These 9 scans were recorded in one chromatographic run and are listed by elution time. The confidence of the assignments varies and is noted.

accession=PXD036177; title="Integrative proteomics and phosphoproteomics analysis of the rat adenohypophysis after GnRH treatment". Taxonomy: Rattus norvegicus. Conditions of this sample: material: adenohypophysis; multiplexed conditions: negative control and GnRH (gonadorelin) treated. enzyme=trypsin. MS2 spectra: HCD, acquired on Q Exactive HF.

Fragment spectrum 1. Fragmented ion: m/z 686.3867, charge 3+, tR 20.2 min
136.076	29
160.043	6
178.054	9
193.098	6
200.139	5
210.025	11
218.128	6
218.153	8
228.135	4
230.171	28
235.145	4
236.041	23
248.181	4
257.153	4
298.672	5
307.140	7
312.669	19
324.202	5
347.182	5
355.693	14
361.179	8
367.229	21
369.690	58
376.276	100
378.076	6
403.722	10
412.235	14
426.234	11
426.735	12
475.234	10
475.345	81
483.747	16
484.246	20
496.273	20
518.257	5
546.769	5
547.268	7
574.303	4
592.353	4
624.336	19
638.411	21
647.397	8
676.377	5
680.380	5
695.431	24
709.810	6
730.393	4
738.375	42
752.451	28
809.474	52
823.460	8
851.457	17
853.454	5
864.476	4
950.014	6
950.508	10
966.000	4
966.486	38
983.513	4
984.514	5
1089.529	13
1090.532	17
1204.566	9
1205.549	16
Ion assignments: -
Proposed peptides: no confident match

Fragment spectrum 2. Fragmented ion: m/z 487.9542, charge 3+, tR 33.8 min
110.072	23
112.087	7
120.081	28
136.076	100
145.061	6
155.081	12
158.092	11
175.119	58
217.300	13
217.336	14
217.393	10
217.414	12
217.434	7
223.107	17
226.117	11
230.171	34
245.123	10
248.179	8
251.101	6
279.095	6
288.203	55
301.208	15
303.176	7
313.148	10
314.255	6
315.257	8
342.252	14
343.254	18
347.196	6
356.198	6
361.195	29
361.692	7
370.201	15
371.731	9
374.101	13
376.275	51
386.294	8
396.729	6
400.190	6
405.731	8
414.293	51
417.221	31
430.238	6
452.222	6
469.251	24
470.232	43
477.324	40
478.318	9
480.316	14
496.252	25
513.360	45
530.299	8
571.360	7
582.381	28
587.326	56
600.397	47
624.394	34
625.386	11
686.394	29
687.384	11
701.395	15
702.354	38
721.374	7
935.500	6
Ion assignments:
imm H	110.072
imm F	120.081
whole tag	230.171
a1	315.257
b1	343.254
b5-H2O++	361.195
b5-NH3++	361.692
b5++	370.201
y1	376.275
y2	477.324
b2	480.316
y3	624.394
b5-H2O	721.374
Proposed peptides: {"[TMT6plex]-IHN[Deamidated]GSVFTK[TMT6plex]": "probable, 95%"}
Share of listed intensity explained: 24%
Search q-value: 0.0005

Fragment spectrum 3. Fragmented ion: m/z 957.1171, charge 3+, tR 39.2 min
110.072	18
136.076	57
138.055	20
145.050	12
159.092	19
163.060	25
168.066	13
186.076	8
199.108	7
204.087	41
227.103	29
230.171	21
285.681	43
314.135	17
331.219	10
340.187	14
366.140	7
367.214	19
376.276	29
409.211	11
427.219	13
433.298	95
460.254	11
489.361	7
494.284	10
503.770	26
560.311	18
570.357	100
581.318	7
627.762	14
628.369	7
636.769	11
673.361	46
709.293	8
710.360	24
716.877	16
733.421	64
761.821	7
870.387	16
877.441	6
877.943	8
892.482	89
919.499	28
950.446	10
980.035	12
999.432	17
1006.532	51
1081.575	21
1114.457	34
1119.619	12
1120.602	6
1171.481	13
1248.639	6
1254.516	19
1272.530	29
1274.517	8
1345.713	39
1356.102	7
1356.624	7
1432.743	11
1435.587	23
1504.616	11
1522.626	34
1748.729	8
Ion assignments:
imm H	110.072
imm Y	136.076
imm W	159.092
int PE-CO	199.108
int PE	227.103
whole tag	230.171
y3++	285.681
int SPE	314.135
b1	331.219
int PEI	340.187
y4++	367.214
y1	376.276
int SPEI	427.219
y2	433.298
y5++	460.254
b2	494.284
y6++	503.770
y7++	560.311
y3	570.357
b3	581.318
y9++	673.361
b4	710.360
y10++	716.877
y4	733.421
b5	870.387
y13++	877.441
y13++ 13C	877.943
y5	919.499
parent-H2O+++	950.446
b6	999.432
y6	1006.532
b7	1114.457
y7	1119.619
b8	1171.481
b9-H2O	1254.516
b9	1272.530
y9	1345.713
y10	1432.743
b10	1435.587
b11-H2O	1504.616
b11	1522.626
b13	1748.729
Proposed peptides: {"[TMT6plex]-TYSEC[Carbamidomethyl]EDGTYSPEISWYHGK[TMT6plex] with an M+2 precursor": "confident, 99%"}
Share of listed intensity explained: 76%
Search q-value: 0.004

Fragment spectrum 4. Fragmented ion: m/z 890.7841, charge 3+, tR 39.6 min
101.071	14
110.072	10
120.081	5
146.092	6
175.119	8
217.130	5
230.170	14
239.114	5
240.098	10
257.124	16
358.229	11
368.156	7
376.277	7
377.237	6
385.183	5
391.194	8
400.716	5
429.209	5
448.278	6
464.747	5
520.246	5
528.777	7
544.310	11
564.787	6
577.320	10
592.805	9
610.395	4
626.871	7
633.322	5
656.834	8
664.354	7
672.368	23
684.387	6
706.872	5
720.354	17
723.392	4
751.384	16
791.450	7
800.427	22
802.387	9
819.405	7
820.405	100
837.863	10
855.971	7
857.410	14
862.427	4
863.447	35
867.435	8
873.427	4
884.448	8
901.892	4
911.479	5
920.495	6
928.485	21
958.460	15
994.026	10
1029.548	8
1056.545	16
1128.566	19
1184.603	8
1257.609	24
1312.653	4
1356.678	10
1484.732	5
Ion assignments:
imm Q	101.071
imm H	110.072
y1	175.119
whole tag	230.170
b1	358.229
int QQQ	385.183
y3	391.194
y7++	429.209
b2	544.310
y10++	564.787
y5	633.322
b3	672.368
y6	720.354
b4	800.427
y7	857.410
parent-NH3+++	884.448
b5	928.485
y8	958.460
b6	1056.545
y10	1128.566
b7	1184.603
y11	1257.609
b8	1312.653
y12	1356.678
y13	1484.732
Proposed peptides: {"[TMT6plex]-QWQQQQQQVEGLTHSLESER with an M+2 precursor": "confident, 99%"}
Share of listed intensity explained: 43%
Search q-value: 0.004

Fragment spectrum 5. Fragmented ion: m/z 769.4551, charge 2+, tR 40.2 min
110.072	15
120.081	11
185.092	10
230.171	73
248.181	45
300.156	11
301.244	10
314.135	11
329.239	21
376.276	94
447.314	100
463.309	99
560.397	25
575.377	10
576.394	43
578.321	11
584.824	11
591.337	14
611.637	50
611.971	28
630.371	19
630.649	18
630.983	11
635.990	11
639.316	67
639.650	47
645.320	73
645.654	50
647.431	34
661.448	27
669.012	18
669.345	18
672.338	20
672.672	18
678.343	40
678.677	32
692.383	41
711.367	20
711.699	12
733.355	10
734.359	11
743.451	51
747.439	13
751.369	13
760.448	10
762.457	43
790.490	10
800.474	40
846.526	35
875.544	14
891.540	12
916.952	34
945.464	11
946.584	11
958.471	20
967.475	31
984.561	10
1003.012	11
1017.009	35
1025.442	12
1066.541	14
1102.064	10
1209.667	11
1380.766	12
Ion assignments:
imm F	120.081
whole tag	230.171
a1	301.244
b1	329.239
y1	376.276
y3	575.377
b4	692.383
parent-H2O++	760.448
y6	846.526
y9	1209.667
Proposed peptides: {"[TMT6plex]-VTFN[Deamidated]SALAQK[TMT6plex]": "unlikely, 30%"}

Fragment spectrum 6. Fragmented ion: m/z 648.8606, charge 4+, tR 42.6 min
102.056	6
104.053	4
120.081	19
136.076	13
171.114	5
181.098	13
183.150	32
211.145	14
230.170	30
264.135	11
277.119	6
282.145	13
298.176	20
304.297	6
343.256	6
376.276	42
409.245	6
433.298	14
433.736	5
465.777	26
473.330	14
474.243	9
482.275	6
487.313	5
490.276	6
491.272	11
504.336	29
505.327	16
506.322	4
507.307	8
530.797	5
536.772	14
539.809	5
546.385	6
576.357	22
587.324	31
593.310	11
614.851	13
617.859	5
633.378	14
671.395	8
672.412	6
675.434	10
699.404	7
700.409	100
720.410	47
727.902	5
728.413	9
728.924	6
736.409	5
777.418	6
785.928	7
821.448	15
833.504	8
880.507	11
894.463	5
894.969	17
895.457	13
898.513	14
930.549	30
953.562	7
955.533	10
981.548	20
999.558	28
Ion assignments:
imm E	102.056
imm F	120.081
whole tag	230.170
int PVT	298.176
y1	376.276
b3++	409.245
y2-H2O	487.313
b5++	507.307
y3	576.357
b7++	614.851
b8++	671.395
b9++	728.413
b10-NH3++	777.418
b10++	785.928
b11++	821.448
Proposed peptides: {"[TMT6plex]-K[TMT6plex]DDPVTNLNN[Deamidated]AFEVAEK[TMT6plex]": "probable, 85%", "[TMT6plex]-K[TMT6plex]DDPVTNLN[Deamidated]NAFEVAEK[TMT6plex]": "unlikely, 10%"}
Localization is not certain.
Share of listed intensity explained: 23%
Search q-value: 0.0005

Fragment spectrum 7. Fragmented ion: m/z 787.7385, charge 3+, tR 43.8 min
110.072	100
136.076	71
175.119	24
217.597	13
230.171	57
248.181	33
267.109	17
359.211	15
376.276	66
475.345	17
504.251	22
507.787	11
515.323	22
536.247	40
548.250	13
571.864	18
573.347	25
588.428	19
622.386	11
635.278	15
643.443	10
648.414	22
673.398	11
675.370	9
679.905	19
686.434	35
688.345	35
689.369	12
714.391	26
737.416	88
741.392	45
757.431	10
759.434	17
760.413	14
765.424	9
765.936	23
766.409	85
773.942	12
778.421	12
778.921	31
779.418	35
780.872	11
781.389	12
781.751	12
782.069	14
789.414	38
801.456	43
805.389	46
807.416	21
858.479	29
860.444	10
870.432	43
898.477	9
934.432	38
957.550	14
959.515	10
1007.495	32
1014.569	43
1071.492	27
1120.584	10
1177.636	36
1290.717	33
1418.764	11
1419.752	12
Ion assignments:
imm H	110.072
imm Y	136.076
y1	175.119
whole tag	230.171
int HE	267.109
b1	359.211
y9-CH4SO++	504.251
y9++	536.247
y4	548.250
b3	573.347
y5	635.278
b4	686.434
b11++	714.391
y7-CH4SO	741.392
parent-CH4SO+++	766.409
b12++	778.921
b12++ 13C	779.418
y14++	780.872
parent-NH3+++	782.069
b5	801.456
y7	805.389
b13++	807.416
b6	858.479
y8-CH4SO	870.432
b15-H2O++	898.477
y8	934.432
b7	957.550
y9-CH4SO	1007.495
b8	1014.569
y9	1071.492
y10-CH4SO	1120.584
b9	1177.636
b10	1290.717
Proposed peptides: {"[TMT6plex]-ETLLN[Deamidated]GVGYLHEGLSPM[Oxidation]ER": "probable, 85%", "[TMT6plex]-ETLLN[Deamidated]GVGYLHEGLSP[Oxidation]MER": "unlikely, 10%"}
Localization is not certain.
Share of listed intensity explained: 64%
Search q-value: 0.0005

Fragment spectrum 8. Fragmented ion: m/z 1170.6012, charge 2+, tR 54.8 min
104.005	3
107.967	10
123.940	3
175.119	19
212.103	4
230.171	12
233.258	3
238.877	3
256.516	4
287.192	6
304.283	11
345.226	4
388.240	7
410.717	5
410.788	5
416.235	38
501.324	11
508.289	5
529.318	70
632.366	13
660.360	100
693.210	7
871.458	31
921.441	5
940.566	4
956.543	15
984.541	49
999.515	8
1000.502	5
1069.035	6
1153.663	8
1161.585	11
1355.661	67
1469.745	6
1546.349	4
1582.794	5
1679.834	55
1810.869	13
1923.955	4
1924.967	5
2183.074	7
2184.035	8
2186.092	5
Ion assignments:
y1	175.119
int PN	212.103
whole tag	230.171
b1	287.192
y3	345.226
a2	388.240
b2	416.235
a3	501.324
y4	508.289
b3	529.318
a4	632.366
b4	660.360
b6	871.458
a7	956.543
b7	984.541
y8	999.515
parent-NH3++	1161.585
y11	1355.661
y13	1582.794
y14	1679.834
y15	1810.869
y16	1923.955
y16 13C	1924.967
Proposed peptides: {"[TMT6plex]-GEIMPNIPQMSAFWYAVR with an M+1 precursor": "confident, 99%"}
Share of listed intensity explained: 83%
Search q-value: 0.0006

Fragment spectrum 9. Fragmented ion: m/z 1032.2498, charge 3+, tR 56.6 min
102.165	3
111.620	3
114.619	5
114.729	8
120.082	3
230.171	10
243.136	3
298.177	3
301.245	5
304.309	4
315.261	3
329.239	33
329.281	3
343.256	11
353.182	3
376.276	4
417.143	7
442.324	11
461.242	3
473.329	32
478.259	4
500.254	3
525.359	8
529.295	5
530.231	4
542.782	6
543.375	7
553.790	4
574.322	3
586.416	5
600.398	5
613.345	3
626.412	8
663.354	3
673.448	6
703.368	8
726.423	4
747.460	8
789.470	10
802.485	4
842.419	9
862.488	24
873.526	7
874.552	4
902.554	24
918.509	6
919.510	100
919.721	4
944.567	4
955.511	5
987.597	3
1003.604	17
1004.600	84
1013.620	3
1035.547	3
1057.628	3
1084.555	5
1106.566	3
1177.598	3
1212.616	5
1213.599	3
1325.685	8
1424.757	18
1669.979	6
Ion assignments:
imm F	120.082
whole tag	230.171
int SLP	298.177
int PSPA	353.182
y1	376.276
y2	473.329
int PSPAF	500.254
b3	529.295
y3	586.416
y4	673.448
y5	802.485
b6	842.419
y6	873.526
y7	944.567
b7	955.511
y8	1057.628
b8	1084.555
b9	1212.616
b10	1325.685
b11	1424.757
y14	1669.979
Proposed peptides: {"[TMT6plex]-NANPSELEQIVPSPAFILAAESLPK[TMT6plex] with an M+1 precursor": "confident, 99%"}
Share of listed intensity explained: 24%
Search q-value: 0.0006